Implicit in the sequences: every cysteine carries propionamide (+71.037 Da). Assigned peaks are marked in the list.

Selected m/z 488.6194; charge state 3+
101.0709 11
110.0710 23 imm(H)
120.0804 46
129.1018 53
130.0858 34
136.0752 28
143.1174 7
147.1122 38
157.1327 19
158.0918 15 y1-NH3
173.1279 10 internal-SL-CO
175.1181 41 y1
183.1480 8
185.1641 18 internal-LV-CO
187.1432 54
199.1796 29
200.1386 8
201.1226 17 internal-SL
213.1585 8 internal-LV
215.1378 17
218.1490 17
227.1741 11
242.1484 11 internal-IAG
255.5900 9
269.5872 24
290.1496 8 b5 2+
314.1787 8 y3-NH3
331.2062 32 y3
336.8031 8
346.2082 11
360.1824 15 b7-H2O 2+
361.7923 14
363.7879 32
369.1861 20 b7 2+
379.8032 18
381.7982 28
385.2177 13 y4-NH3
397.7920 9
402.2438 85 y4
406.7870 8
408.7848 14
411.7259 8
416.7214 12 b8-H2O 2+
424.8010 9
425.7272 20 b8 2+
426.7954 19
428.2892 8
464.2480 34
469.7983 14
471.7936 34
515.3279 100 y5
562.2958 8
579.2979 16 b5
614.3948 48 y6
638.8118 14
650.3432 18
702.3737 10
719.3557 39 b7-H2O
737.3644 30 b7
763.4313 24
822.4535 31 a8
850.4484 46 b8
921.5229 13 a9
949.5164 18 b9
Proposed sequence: GHRLDASLVIAGVR, 99%
Mods: none; Chemical formula: C63H110N22O18; Theoretical neutral mass: 1462.8368 Da; Mass error: -0.3 ppm; Intensity explained: 48%; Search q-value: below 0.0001; Source protein: Hyaluronan and proteoglycan link protein 2 (HAPLN2, Q9GZV7); Stretches of unproven order: G1-D5, A6-S7, G12-V13

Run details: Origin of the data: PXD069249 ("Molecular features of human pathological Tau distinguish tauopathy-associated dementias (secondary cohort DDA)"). Derived from Homo sapiens. The sample: material: brain tissue, Brodmann area 39; extract: sarkosyl-insoluble fraction; clinical group: progressive supranuclear palsy. Proteolytic enzyme: trypsin. These are HCD spectra acquired on Q Exactive HF.